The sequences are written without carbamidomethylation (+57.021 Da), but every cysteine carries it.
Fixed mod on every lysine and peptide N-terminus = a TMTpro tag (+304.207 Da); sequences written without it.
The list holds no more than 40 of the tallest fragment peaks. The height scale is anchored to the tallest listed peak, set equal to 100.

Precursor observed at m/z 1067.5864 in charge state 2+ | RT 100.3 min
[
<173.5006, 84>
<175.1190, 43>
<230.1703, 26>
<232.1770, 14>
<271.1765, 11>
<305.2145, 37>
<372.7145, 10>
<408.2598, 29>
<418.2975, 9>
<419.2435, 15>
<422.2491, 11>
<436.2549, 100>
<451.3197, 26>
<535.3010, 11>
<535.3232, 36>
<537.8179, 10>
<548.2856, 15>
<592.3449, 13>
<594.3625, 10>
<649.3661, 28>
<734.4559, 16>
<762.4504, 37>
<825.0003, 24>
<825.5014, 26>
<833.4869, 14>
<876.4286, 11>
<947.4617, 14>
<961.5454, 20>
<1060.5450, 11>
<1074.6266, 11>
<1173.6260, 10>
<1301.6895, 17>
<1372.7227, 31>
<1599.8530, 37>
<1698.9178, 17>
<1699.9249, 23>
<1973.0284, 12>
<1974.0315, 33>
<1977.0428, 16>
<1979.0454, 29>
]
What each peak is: y1 (175.1190), y3 (419.2435), y4 (548.2856), y7 (876.4286), y8 (947.4617), y9 (1060.5450), y10 (1173.6260), y11 (1301.6895), y12 (1372.7227), y15 (1599.8530), y16 (1698.9178), b1 (436.2549), b2 (535.3232), b3 (592.3449), b4 (649.3661), b5 (762.4504), b6 (833.4869), b7 (961.5454), b8 (1074.6266), y2-NH3 (271.1765), a1 (408.2598), a5 (734.4559), cleaved tag (305.2145), y16 13C (1699.9249)
Proposed peptide: MVGGIAQIIAAQEEMLR (confident)
Calculated mass: 2133.1611 Da; Mass error: -1.3 ppm; Explained intensity: 63%; Bonds covered: 13 of 16; Observed mass: 2133.158 Da

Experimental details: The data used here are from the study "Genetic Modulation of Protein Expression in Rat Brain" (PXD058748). Source species: Rattus norvegicus. Sample details: material: whole brain. Protein digestion was performed with trypsin. Spectra were acquired by HCD fragmentation; the instrument was Orbitrap Fusion.